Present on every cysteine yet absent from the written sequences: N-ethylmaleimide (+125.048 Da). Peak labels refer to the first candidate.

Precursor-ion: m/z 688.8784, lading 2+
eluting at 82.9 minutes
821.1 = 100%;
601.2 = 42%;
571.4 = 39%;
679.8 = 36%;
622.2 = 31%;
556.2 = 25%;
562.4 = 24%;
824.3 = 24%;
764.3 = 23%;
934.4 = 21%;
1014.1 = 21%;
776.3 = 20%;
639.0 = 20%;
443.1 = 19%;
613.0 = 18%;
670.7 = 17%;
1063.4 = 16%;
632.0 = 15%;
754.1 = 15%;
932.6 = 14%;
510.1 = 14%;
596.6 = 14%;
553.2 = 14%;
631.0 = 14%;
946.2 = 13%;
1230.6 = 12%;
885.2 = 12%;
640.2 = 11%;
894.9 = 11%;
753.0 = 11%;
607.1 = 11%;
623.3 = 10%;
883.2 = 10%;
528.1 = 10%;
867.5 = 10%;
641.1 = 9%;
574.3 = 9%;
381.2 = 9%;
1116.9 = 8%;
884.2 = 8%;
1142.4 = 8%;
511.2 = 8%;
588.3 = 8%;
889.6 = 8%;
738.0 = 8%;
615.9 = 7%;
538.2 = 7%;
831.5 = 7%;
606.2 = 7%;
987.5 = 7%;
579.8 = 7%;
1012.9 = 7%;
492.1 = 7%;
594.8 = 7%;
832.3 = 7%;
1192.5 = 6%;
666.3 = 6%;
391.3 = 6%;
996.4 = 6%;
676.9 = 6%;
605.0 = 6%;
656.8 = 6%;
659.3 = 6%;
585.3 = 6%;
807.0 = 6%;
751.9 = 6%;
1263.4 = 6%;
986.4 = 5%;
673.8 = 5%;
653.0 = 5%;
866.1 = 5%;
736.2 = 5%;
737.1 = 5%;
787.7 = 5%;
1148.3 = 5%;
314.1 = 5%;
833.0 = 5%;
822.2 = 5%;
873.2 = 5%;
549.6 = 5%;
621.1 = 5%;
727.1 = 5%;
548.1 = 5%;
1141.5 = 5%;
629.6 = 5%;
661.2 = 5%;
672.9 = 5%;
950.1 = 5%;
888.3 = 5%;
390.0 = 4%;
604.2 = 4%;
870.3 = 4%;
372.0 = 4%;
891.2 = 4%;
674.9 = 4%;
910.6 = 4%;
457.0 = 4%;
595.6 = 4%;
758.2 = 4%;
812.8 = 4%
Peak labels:
mz,ion
314.1,b3+
443.1,b4+
528.1,a5+
538.2,b5-H2O+
556.2,b5+
596.6,y10++
601.2,y5+
613.0,b6+
679.8,p-H2O++
758.2,b7-H2O+
764.3,y6+
776.3,b7+
821.1,y7+
822.2,y7+ iso1
873.2,b8+
934.4,y8+
986.4,b9+
1063.4,y9+
1192.5,y10+
1230.6,b11+
1263.4,y11+
Proposed sequence: IAEEIGYPIMLK (0.99)
PTMs: none; Calculated mass: 1375.7421 Da; Matched intensity: 37%; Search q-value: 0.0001

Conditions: The enzyme used for digestion was trypsin. The instrument was Orbitrap Fusion Lumos, and the fragmentation method was CID. The fragment scans are low resolution (about ±0.5 m/z).